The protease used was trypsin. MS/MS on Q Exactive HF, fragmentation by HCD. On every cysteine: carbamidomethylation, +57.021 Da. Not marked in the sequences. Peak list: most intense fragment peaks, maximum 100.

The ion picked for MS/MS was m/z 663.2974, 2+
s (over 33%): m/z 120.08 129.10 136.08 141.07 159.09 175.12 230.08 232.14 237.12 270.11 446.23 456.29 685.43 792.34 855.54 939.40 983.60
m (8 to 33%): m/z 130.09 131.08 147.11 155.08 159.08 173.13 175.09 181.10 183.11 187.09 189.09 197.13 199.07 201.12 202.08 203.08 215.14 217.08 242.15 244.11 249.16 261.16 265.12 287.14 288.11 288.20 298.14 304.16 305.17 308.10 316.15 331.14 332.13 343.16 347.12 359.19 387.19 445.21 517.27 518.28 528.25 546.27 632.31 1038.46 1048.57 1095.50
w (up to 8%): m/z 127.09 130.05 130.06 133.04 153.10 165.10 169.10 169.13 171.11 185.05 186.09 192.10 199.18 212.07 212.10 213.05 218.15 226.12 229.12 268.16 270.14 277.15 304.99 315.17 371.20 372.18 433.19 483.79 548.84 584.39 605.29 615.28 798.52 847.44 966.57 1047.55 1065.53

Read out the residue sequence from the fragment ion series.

The 2+ precursor at m/z 663.2974 corresponds to a neutral mass of 1324.580 Da.

For the y series, read from the C-terminus and start from water plus a proton (19.018):
y1 147.11: +128.09 = K
y2 261.16: +114.05 = N
y4 446.23: +185.07 = a gap that could be A + N, or G + Q
y5 632.31: +186.08 = W
y6 792.34: +160.03 = C(+57.02)
y7 939.40: +147.06 = F
y8 1038.46: +99.06 = V
What is left from the last y ion to MH+: 287.13 = a gap that could be M + R, or T + W

b-ion series, N-terminus onward, starting at 1.007 (a proton):
b2 159.08: +158.07 = a gap that could be A + S, or G + T
b3 288.11: +129.03 = E
b4 387.19: +99.08 = V

Result: [gap 158.07]EVFCW[gap 185.07]NK, incomplete where a mass is shown.

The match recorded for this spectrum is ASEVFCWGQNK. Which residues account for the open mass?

AS accounts for the 158.07 gap (calc. 158.069).
GQ accounts for the 185.07 gap (calc. 185.080).
Calculated mass 1324.587 Da; observed 1324.580 Da.

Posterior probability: 99%
Annotation:
* 147.11 = y1
* 261.16 = y2
* 446.23 = y4
* 632.31 = y5
* 792.34 = y6
* 939.40 = y7
* 1038.46 = y8
* 159.08 = b2
* 288.11 = b3
* 387.19 = b4
* 129.10 = y1-H2O
* 130.09 = y1-NH3
* 371.20 = y3-H2O
* 372.18 = y3-NH3
* 615.28 = y5-NH3
* 141.07 = b2-H2O
* 270.11 = b3-H2O
* 131.08 = a2
* 359.19 = a4
* 298.14 = internal SEV-H2O
* 316.15 = internal SEV
* 120.08 = Imm-F
* 133.04 = Imm-C(cam)
* 159.09 = Imm-W